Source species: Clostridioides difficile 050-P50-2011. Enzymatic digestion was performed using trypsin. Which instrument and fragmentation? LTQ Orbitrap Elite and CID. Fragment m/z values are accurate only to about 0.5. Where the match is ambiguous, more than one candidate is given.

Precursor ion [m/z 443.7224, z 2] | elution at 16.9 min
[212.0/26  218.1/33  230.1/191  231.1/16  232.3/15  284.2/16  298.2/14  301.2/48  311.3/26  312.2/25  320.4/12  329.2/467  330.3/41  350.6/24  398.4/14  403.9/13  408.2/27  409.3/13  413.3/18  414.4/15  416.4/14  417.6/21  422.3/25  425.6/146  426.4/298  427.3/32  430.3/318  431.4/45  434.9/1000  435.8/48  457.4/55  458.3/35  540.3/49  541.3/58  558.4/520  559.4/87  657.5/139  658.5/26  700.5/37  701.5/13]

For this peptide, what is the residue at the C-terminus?
That is arginine (R).

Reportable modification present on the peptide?
Negative.

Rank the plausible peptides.
DNVQTPGR (confidence 99%)

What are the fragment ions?
430.3 -> y4, 558.4 -> y5, 657.5 -> y6, 230.1 -> b2, 457.4 -> b4, 301.2 -> a3, 329.2 -> y3 or b3, 434.9 -> prec-H2O 2+, 431.4 -> y4 M+1, 559.4 -> y5 M+1, 658.5 -> y6 M+1

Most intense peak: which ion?
Peak m/z 434.9 -> prec-H2O 2+: the whole peptide after loss of water.

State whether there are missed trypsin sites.
No missed cleavages.

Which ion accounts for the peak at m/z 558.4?
The ion y5 accounts for m/z 558.4: the last 5 residues (QTPGR), charge 1+.

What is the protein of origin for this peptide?
PTS system, IIabc component (BN1095_650002, A0A069AKD8), residues 365 to 372 (other genes whose proteins hold it: 2).